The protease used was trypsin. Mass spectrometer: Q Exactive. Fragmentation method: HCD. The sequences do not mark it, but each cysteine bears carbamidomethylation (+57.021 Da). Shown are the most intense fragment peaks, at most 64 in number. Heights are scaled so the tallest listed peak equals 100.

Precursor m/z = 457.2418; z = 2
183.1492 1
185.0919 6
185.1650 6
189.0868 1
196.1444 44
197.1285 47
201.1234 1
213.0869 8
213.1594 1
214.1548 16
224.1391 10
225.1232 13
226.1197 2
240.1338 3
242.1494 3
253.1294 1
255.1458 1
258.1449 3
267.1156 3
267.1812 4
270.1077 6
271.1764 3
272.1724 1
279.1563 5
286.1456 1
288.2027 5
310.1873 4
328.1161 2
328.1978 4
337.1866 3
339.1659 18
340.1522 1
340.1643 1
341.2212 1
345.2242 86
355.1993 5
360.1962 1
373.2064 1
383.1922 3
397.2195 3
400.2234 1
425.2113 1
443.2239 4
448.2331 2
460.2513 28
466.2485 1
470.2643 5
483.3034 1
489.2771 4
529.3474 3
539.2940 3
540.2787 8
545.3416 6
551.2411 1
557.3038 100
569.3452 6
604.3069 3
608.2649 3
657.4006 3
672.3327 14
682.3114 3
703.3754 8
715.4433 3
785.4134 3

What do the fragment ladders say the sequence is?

The 2+ precursor at m/z 457.2418 corresponds to a neutral mass of 912.469 Da.

Series: y; read from: C-terminus; start: water plus a proton (19.018):
y2 288.2027: +269.1849 = a gap that could be L/I + R
y3 345.2242: +57.0215 = G
y4 460.2513: +115.0271 = D
y5 557.3038: +97.0525 = P
y6 672.3327: +115.0289 = D
y7 785.4134: +113.0807 = L/I
Gap between the last y ion and the whole peptide (MH+): 128.06 = Q

Sequence with mass gaps: QLDPDG{269.1849}. L = Leu or Ile.

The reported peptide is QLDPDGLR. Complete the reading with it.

LR weighs 269.185, for the gap of 269.1849.
The peptide's calculated mass is 912.466 Da.

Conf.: firm, 99%
Labelled peaks:
185.0919	DP-28 internal
213.0869	DP internal
214.1548	a2
224.1391	b2-18
225.1232	b2-17
242.1494	b2
270.1077	PDG internal
271.1764	y2-17
279.1563	y5^2
288.2027	y2
328.1161	DPD internal
328.1978	y3-17
339.1659	b3-18
340.1522	b3-17
345.2242	y3
383.1922	PDGL internal
443.2239	y4-17
448.2331	p-18^2
460.2513	y4
539.2940	y5-18
540.2787	y5-17
551.2411	b5-18
557.3038	y5
608.2649	b6-18
672.3327	y6
785.4134	y7